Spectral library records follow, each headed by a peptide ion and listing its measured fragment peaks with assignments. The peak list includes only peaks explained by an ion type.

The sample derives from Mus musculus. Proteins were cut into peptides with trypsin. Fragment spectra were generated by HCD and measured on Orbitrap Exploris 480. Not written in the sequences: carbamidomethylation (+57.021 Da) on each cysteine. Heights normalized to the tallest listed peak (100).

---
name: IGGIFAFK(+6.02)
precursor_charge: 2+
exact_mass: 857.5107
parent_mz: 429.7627
ms2:
  - [745.435, 100, "y7+"]
  - [300.202, 32, "y2+"]
  - [518.307, 26, "y4+"]
  - [371.239, 25, "y3+"]
  - [688.414, 20, "y6+"]
  - [228.135, 18, "b3+"]
  - [120.081, 18, "imm(F)"]
  - [171.113, 16, "b2+"]
  - [143.118, 13, "a2+"]
  - [153.133, 12, "y1+"]
  - [135.123, 10, "y1-H2O+"]
  - [375.202, 10, "int(GGIF)"]
  - [318.182, 7, "int(GIF)"]
  - [219.112, 7, "int(FA)"]
  - [389.217, 6, "int(GIFA)"]
  - [136.107, 4, "y1-NH3+"]
  - [631.394, 4, "y5+"]
  - [200.140, 4, "a3+"]
  - [282.193, 3, "y2-H2O+"]
  - [191.119, 3, "int(FA-CO)"]
  - [332.200, 2, "int(IFA)"]
  - [366.182, 2, "int(FAF)"]
  - [261.162, 2, "int(IF)"]
  - [233.163, 2, "int(IF-CO)"]
Conf.: firm

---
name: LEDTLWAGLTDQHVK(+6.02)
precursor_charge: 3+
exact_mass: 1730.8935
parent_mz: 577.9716
ms2:
  - [903.499, 100, "y8+"]
  - [974.538, 97, "y9+"]
  - [159.092, 91, "imm(W)"]
  - [215.139, 90, "a2+"]
  - [733.393, 69, "y6+"]
  - [243.134, 43, "b2+"]
  - [1160.622, 38, "y10+"]
  - [632.345, 24, "y5+"]
  - [389.261, 24, "y3+"]
  - [517.324, 23, "y4+"]
  - [217.083, 22, "int(DT)"]
  - [572.294, 21, "b5+"]
  - [441.198, 18, "b4-H2O+"]
  - [153.133, 18, "y1+"]
  - [846.477, 18, "y7+"]
  - [110.071, 16, "imm(H)"]
  - [328.114, 15, "int(EDT-H2O)"]
  - [330.167, 15, "a3+"]
  - [459.211, 15, "b4+"]
  - [886.475, 12, "y8-NH3+"]
  - [346.126, 12, "int(EDT)"]
  - [258.125, 12, "int(WA)"]
  - [300.172, 11, "int(LW)"]
  - [554.285, 11, "b5-H2O+"]
  - [956.523, 11, "y9-H2O+"]
  - [272.176, 11, "int(LW-CO)"]
  - [516.248, 10, "int(DTLW)"]
  - [500.296, 10, "y4-NH3+"]
  - [482.202, 10, "int(TDQH)"]
  - [358.163, 9, "b3+"]
  - [237.134, 9, "int(HV)"]
Conf.: firm